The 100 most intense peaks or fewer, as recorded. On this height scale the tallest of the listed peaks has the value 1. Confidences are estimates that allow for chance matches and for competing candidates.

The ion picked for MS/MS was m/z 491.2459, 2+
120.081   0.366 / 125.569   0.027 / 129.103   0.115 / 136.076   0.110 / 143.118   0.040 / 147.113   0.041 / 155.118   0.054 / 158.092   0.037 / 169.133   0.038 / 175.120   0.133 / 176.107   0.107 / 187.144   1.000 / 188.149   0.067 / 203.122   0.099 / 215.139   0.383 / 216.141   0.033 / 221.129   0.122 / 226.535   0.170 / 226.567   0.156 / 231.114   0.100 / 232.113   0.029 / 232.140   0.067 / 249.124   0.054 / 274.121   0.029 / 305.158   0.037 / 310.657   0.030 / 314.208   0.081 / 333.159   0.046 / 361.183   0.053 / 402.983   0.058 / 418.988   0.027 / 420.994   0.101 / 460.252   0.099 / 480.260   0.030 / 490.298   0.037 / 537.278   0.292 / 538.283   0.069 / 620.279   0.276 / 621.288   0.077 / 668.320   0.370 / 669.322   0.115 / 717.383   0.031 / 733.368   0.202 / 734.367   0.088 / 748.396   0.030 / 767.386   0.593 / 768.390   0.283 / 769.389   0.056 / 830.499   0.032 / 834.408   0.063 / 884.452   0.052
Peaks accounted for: 175.120 y1, 232.140 y2, 361.183 y3, 460.252 y4, 620.279 y5, 733.368 y6, 834.408 y7, 249.124 b2, 158.092 y1-NH3, 231.114 b2-H2O, 221.129 a2, 120.081 imm. F, 621.288 y5 isotope, 734.367 y6 isotope
Proposed peptide: FTLC(cam)VEGR
Probability correct: 99%
Next best: none in contention
Theoretical neutral mass: 980.4750 Da
Cleavages seen: 7 of 7
Protein match: PAS domain-containing protein (FOMPIDRAFT_1032339, S8DZE2)
Order not shown by the fragments: none

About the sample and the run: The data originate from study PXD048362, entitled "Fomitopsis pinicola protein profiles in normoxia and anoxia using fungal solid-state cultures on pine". Sample species: Fomitopsis pinicola. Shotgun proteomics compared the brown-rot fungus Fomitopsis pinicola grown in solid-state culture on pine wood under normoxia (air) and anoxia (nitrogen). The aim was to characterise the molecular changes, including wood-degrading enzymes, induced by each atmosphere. Digestion of the proteins employed trypsin. The instrument was Orbitrap Exploris 480.